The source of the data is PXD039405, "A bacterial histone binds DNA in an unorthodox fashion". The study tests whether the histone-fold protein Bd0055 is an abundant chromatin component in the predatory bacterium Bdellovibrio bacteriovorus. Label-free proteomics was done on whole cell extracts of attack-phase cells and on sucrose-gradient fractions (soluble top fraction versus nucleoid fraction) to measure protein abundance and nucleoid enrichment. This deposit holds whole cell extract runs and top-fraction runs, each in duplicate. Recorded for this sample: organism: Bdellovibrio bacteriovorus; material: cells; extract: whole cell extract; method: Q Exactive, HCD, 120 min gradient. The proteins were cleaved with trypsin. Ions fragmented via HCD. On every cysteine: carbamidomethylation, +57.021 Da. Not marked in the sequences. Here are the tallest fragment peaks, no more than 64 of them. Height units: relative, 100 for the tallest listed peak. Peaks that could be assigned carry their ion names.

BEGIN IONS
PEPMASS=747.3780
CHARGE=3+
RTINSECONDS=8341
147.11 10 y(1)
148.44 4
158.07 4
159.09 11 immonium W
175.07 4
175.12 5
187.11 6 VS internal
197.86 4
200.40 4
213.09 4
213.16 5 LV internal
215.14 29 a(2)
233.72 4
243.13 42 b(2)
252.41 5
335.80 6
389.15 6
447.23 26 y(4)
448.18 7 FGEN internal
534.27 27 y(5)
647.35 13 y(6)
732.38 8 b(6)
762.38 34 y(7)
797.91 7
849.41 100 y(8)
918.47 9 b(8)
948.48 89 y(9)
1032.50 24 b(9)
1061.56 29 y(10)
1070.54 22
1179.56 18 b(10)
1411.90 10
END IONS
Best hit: LELTQFGENFLVSDLSGGWK
Confidence in the match: 0.99
Molecular formula: C103H154N24O32
Precursor mass error: -1.8 ppm
Bonds covered: 12 of 19
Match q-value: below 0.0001
From protein: ABC transporter ATP-binding protein (B9G79_13625, A0A1Z3NAS3)
Residues: 108-127
Protein's organism: Bdellovibrio bacteriovorus
Precursor neutral mass: 2239.112 Da